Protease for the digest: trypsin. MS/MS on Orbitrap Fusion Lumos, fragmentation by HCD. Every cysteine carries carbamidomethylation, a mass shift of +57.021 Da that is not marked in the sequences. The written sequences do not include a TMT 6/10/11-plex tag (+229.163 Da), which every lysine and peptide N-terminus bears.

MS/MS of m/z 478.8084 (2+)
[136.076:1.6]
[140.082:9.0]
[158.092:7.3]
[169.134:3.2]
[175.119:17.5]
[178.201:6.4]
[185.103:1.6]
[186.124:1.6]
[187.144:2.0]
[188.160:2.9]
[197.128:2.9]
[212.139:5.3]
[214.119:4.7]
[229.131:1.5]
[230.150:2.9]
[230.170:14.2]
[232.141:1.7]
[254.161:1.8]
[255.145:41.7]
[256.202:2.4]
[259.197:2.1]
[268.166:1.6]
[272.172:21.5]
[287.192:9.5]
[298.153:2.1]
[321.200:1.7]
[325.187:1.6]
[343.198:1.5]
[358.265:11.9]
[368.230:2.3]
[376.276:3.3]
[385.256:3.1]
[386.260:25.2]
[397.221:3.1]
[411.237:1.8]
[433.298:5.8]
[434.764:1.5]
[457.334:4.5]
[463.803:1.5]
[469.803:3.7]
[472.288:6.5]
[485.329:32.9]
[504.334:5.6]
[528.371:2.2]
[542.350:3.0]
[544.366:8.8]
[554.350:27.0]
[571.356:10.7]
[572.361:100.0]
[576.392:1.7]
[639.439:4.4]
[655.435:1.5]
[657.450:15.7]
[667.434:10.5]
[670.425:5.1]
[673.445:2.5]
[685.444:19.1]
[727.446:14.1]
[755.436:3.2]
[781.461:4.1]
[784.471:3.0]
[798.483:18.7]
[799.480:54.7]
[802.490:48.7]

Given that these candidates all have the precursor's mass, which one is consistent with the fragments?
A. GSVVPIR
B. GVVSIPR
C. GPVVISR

B fits best. Matched b and y fragment ions: 5 for A, 11 for B and 3 for C.

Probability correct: 99%
Peak annotations: 175.119 [y(1)+], 272.172 [y(2)+], 385.256 [y(3)+], 472.288 [y(4)+], 571.356 [y(5)+], 670.425 [y(6)+], 287.192 [b(1)+], 386.260 [b(2)+], 485.329 [b(3)+], 572.361 [b(4)+], 685.444 [b(5)+], 158.092 [y(1)-NH3+], 254.161 [y(2)-H2O+], 255.145 [y(2)-NH3+], 368.230 [y(3)-NH3+], 554.350 [b(4)-H2O+], 667.434 [b(5)-H2O+], 259.197 [a(1)+], 358.265 [a(2)+], 457.334 [a(3)+], 544.366 [a(4)+], 657.450 [a(5)+], 469.803 [parent-H2O++], 230.170 [cleaved tag]